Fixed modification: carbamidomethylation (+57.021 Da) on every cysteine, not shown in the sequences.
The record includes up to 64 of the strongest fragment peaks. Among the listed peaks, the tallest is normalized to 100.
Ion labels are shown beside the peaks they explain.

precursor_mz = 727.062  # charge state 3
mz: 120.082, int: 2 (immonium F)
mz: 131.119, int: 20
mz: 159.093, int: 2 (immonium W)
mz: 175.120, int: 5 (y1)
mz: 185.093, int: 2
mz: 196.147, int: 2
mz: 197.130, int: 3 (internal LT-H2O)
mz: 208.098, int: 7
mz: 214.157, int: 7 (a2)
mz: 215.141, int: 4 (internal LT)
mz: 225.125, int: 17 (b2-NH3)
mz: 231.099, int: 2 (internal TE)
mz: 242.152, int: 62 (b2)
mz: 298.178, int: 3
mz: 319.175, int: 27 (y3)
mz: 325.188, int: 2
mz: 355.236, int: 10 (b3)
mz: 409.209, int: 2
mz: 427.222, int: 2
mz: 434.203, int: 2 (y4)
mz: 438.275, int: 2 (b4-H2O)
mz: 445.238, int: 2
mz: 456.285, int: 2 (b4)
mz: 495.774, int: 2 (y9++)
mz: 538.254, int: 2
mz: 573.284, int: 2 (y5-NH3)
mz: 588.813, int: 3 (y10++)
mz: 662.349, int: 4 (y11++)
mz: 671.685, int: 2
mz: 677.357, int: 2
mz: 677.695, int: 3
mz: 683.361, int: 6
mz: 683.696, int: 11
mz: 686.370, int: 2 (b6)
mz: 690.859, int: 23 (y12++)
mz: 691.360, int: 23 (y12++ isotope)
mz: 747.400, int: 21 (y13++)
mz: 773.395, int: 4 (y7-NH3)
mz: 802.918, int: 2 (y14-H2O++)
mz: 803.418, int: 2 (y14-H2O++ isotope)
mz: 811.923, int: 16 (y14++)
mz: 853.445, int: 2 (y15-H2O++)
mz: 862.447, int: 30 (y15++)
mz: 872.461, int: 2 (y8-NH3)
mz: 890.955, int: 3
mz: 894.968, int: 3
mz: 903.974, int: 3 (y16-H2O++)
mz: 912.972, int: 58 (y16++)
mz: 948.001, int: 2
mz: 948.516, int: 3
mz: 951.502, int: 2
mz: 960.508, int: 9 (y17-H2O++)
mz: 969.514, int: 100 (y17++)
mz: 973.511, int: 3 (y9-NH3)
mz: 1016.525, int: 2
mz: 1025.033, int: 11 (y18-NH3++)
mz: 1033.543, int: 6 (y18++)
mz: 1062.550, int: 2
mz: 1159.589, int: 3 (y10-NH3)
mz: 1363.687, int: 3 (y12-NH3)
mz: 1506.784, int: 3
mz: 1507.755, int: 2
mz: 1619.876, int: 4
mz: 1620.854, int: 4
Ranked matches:
* IQLTTELGFWTVSLRDGSR (0.99)
PTMs: none | Share of listed intensity explained: 83% | Source protein: Ret finger protein-like 3 (RFPL3, O75679) | Observed mass: 2178.164 Da | Order not shown by the fragments: T11-R15, G17-S18

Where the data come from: Sampled organism(s): Homo sapiens. The digestion used trypsin. The spectra were recorded with HCD fragmentation.